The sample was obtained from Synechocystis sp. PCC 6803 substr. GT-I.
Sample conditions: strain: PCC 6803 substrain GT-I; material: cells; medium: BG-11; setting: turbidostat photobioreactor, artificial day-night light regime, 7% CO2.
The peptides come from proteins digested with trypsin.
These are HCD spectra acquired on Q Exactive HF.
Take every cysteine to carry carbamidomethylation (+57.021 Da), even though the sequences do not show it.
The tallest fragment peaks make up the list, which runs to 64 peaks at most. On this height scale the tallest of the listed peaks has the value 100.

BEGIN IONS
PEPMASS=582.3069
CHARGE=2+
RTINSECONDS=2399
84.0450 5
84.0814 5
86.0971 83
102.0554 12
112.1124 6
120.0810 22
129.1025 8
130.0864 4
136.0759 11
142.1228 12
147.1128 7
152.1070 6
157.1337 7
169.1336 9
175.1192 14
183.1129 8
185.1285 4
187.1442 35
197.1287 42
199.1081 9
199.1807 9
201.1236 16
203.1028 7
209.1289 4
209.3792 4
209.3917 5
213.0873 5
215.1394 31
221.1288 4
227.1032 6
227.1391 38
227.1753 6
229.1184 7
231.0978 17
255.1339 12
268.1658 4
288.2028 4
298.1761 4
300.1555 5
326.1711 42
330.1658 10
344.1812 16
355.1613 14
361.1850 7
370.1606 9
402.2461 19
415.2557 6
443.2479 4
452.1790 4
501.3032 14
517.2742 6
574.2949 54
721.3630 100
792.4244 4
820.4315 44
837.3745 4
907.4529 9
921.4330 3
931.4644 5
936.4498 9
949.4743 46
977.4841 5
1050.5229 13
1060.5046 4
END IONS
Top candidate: LTEVFGDNLR, probability 99%
Mods: none | Chemical formula: C51H82N14O17 | Precursor error: +0.9 ppm | Backbone bonds with an ion: 9 of 9 | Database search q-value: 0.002 | Organism: Synechocystis sp. | Specificity: one end was not made by the enzyme | Residues whose order the peaks leave open: none
Assignments:
m/z 721.3630: y6+
m/z 86.0971: imm. L/I
m/z 574.2949: y5+
m/z 949.4743: y8+
m/z 820.4315: y7+
m/z 197.1287: b2-H2O+
m/z 326.1711: b3-H2O+
m/z 187.1442: a2+
m/z 215.1394: b2+
m/z 120.0810: imm. F
m/z 402.2461: y3+
m/z 231.0978: internal-TE
m/z 344.1812: b3+
m/z 201.1236: internal-EV-CO
m/z 175.1192: y1+
m/z 1050.5229: y9+
m/z 102.0554: imm. E
m/z 330.1658: internal-TEV
m/z 229.1184: internal-EV
m/z 203.1028: internal-TE-CO
m/z 361.1850: y6++
m/z 517.2742: y4+
m/z 415.2557: a4+
m/z 84.0450: imm. E-H2O
m/z 213.0873: internal-TE-H2O
m/z 931.4644: y8-H2O+
m/z 443.2479: b4+
m/z 288.2028: y2+